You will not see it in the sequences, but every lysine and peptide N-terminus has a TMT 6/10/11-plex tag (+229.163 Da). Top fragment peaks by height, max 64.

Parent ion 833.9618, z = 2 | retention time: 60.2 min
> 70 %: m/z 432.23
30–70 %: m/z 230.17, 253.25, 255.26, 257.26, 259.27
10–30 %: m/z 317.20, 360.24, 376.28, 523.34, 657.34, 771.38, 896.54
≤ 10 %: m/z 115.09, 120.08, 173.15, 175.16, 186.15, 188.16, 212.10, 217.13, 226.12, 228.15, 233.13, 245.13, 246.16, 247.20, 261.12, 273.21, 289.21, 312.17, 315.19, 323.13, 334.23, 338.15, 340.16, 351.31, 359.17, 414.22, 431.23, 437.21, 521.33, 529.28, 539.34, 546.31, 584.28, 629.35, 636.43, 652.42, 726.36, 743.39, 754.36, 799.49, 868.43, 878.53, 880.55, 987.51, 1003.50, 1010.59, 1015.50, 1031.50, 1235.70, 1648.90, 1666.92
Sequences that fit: no confident match
Neutral mass: 1665.909 Da

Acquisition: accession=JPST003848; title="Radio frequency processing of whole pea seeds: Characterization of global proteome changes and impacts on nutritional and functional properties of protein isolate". Organism(s): Lathyrus oleraceus subsp. oleraceus. Experimental condition: material: seed protein isolate. Protease for the digest: trypsin. Recorded on Q Exactive.